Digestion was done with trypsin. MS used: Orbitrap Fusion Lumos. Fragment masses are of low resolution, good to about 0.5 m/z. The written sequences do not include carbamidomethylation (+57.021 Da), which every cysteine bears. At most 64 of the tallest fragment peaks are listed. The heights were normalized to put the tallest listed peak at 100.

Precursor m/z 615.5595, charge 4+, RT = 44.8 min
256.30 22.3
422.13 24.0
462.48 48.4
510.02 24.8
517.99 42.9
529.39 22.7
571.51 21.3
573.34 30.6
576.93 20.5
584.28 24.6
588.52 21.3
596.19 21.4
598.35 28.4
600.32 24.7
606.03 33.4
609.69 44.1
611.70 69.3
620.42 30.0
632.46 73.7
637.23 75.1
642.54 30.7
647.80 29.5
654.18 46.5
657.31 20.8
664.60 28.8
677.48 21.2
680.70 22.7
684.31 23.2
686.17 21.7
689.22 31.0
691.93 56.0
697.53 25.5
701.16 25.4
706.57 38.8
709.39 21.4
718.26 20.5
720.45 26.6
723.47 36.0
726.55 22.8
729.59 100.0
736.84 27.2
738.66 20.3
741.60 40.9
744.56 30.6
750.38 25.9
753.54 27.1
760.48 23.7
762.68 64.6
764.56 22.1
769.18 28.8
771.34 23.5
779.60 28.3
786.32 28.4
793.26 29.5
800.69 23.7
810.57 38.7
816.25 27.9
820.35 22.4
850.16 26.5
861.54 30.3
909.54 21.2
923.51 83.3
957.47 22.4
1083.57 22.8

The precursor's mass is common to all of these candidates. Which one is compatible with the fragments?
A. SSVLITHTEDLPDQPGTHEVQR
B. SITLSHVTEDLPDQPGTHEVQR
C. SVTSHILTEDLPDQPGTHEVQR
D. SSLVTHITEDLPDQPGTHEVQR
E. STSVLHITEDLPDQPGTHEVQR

A; SSVLITHTEDLPDQPGTHEVQR. Matched b and y ions stand at 18 for A, 16 for B, 15 for C, 15 for D and 14 for E.

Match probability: 0.99
Identified fragments: 923.51 (y8), 462.48 (y8^2+), 632.46 (y11^2+), 422.13 (y11^3+), 689.22 (y12^2+), 861.54 (y15^2+), 620.42 (y16^3+), 654.18 (y17^3+), 691.93 (y18^3+), 729.59 (y19^3+), 1083.57 (b10), 647.80 (b12^2+), 720.45 (b7-18), 762.68 (y20^3+ or b21^3+), 769.18 (b14^2+ or y6)